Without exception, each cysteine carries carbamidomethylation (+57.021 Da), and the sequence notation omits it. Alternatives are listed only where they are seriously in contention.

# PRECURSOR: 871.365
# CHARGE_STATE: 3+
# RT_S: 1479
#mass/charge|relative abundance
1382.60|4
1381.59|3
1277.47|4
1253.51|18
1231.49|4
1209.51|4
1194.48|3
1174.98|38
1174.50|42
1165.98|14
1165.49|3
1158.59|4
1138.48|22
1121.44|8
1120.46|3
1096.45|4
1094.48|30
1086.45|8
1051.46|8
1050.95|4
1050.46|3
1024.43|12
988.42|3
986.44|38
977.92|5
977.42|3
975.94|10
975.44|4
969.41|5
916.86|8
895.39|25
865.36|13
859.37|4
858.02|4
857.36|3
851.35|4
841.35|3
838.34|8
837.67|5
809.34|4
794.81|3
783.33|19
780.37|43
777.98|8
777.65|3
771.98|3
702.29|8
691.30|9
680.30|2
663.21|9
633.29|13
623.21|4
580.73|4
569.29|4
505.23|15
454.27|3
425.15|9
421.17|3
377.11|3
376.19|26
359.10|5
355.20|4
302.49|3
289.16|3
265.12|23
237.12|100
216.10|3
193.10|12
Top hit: TYCSEPEKVDKDNEDFQESNR, carrying a sodium ion in place of a proton (+21.982 Da) at an undetermined site - strong, 90%
From protein: Ceruloplasmin (CP, P00450)
Species: Homo sapiens
Assigned peaks: a2 = 237.12; b2 = 265.12; y2 = 289.16; int PEK = 355.20; int CSE-H2O = 359.10; y3 = 376.19; int CSE = 377.11; b3 = 425.15; int PEKV = 454.27; y4 = 505.23; b5-H2O = 623.21; y5 = 633.29; b11^2 = 680.30; y11^2 = 691.30; y6 = 780.37; y19^3 = 783.33; y13^2 = 809.34; b14^2 = 859.37; precursor-H2O^3 = 865.36; y7 = 895.39; b15^2 = 916.86; b8-H2O = 977.42; y16-NH3^2 = 977.92; y16^2 = 986.44; y8 = 1024.43; y17^2 = 1050.95; y17^2 M+1 = 1051.46; b9 = 1094.48; y9-H2O = 1120.46; y9-NH3 = 1121.44; y9 = 1138.48; y19-H2O^2 = 1165.49; y19-NH3^2 = 1165.98; y19^2 = 1174.50; b10 = 1231.49; y10 = 1253.51; y11 = 1381.59; y11 M+1 = 1382.60

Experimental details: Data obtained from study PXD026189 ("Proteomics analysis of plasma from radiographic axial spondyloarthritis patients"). The origin of the sample is Homo sapiens. Experimental condition: material: depleted plasma; treatment: adalimumab; clinical group: axial spondyloarthritis, non-responder. Protease used: trypsin. Tandem mass spectra were obtained on Q Exactive HF.